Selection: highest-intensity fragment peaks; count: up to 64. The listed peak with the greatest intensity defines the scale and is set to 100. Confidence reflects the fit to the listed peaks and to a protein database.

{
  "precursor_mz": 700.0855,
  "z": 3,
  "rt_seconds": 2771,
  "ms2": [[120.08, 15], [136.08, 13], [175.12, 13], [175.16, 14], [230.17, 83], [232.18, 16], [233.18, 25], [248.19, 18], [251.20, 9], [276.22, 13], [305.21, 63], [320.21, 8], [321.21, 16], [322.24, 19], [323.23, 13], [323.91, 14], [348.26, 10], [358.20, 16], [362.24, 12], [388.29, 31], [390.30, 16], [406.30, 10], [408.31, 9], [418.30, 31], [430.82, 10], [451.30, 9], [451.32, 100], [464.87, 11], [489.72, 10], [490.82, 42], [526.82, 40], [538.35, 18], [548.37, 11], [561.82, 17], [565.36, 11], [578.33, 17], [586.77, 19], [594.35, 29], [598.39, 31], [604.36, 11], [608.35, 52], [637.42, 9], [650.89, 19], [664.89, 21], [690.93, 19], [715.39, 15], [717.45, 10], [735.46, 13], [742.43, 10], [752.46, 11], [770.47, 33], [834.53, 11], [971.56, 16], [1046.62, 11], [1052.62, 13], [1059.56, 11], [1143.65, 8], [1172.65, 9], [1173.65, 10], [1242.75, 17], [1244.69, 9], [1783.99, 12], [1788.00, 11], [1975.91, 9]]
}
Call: [TMTpro]-GK[TMTpro]EEYIATFK[TMTpro]
Posterior probability: 99%
Not ruled out: none
Molecular formula: C79[13C]21H159N15[15N]6O26; Calculated mass: 2097.2292 Da; Backbone bonds with an ion: 6 of 9; Source protein: Neurexin-1 (Nrxn1, Q63372); Protein positions: 294-303; Protein's organism: Rattus norvegicus; Stretches of unproven order: K2-E4, A7-T8
Peak labels:
451.32,y1
598.39,y2
770.47,y4
1046.62,y6
362.24,b1
1052.62,b4
526.82,b4++
608.35,b5++
664.89,b6++
752.46,y4-H2O
120.08,immonium F
136.08,immonium Y
305.21,intact tag

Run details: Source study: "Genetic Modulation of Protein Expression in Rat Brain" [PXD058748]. Organism of origin: Rattus norvegicus. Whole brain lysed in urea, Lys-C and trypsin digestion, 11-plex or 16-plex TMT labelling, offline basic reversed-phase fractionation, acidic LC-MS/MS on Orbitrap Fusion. Sample details: material: whole brain. Proteolysis was carried out with trypsin. Acquisition details: instrument Orbitrap Fusion, fragmentation HCD.